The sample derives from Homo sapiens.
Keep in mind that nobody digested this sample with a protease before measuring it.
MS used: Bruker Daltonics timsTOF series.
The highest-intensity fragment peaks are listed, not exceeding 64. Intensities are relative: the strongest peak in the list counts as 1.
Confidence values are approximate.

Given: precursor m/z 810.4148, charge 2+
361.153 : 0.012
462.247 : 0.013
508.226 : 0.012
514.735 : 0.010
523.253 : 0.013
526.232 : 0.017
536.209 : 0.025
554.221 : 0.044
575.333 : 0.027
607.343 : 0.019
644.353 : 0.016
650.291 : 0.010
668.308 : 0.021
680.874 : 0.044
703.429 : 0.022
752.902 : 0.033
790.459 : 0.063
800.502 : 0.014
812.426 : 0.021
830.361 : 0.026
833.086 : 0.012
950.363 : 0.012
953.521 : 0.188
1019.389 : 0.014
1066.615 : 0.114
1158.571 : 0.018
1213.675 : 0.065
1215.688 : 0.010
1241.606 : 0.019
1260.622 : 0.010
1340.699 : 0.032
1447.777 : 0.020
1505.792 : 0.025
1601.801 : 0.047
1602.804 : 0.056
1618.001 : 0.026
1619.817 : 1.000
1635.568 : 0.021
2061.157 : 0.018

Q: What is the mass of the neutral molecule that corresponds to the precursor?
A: In daltons, 1618.815, from (m/z − 1.00728) × 2.

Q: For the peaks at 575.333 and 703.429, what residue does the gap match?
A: Observed 128.096, residue mass 128.095, matched to lysine (K).

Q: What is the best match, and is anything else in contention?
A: {"DGSFFLYSKLTVDK": "near certain"}

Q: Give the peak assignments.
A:
ion	m/z
y4	462.247
b9-NH3++	514.735
b9++	523.253
a5	526.232
b5-H2O	536.209
b5	554.221
y5	575.333
y10++	607.343
y11++	680.874
y6	703.429
y13++	752.902
y7	790.459
b7	830.361
y8	953.521
y9	1066.615
b10	1158.571
y10	1213.675
b11-H2O	1241.606
b12-H2O	1340.699
y12	1447.777
prec	1619.817

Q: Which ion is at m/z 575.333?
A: The ion y5 gives the peak at m/z 575.333; it corresponds to the last 5 residues (LTVDK), charge 1+.